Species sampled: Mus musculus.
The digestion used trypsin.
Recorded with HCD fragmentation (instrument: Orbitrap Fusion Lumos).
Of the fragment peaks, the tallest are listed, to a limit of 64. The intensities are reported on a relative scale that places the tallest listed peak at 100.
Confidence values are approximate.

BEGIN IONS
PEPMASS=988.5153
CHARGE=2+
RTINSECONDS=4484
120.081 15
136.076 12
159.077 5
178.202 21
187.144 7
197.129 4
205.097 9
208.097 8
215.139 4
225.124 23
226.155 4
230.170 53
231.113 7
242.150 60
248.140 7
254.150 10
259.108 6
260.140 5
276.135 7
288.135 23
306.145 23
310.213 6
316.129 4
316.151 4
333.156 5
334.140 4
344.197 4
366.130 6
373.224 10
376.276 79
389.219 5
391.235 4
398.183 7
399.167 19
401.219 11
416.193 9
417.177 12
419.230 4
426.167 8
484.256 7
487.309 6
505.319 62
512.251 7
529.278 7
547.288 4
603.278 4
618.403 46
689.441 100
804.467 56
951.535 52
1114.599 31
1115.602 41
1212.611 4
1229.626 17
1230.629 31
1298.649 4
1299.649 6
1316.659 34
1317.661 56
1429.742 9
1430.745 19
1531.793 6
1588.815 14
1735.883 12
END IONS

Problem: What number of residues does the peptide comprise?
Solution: It contains 15 residues.

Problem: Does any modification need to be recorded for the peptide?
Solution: Yes, modified as follows: a TMT 6/10/11-plex tag on K15.

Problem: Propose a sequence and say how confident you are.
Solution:
#1 IQFGTLSDYFDALEK[+229.1629], 99%

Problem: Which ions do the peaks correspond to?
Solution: y4 (689.44), y1 (376.28), y2 (505.32), b2 (242.15), y5 (804.47), whole tag (230.17), y6 (951.54), y3 (618.40), y7+i (1115.60), y9 (1316.66), y7 (1114.60), internal-FGT-H2O (288.14), b2-NH3 (225.12), internal-FGT (306.15), y8 (1229.63), immonium F (120.08), immonium Y (136.08), internal-FG (205.10), y10 (1429.74), internal-DYF (426.17), b5-H2O (529.28), internal-QF (276.14), internal-QF-CO (248.14), internal-TL-CO (187.14), internal-SDY (366.13), y2-H2O (487.31), internal-GT (159.08), internal-QFG (333.16), b3 (389.22), internal-LSD (316.15), internal-FDA (334.14), internal-FGTL (419.23), internal-TL-H2O (197.13), internal-TL (215.14), b5 (547.29), y9-H2O (1298.65)

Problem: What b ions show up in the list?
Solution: b2, b3 and b5.

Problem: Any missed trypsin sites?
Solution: No missed cleavages.